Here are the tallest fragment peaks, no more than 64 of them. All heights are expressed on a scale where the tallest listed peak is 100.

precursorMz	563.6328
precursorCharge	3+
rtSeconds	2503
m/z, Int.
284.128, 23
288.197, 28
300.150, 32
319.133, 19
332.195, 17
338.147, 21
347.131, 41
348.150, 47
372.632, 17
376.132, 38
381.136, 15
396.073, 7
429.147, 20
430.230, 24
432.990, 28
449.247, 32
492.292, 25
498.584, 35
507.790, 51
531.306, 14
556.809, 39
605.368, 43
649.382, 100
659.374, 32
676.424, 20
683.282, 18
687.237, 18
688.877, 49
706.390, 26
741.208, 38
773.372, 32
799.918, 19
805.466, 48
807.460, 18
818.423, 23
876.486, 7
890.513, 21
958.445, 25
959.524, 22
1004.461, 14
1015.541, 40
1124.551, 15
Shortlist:
#1 GGYDALVHAEAVAFLR (good, 90%)
Molecular formula: C77H117N21O22
Monoisotopic mass: 1687.8682 Da
Error: +4.9 ppm
Explained intensity: 17%
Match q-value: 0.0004
Order not shown by the fragments: G1-Y3, D4-L6, V7-H8, V12-R16
Assigned peaks: 805.466 y7, 605.368 y5, 556.809 y10(2+), 706.390 y13(2+), 430.230 y8-NH3(2+), 676.424 y6, 876.486 y8

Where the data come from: Species: Caulobacter vibrioides NA1000. Proteins were cut into peptides with trypsin. For these measurements the instrument was timsTOF Pro.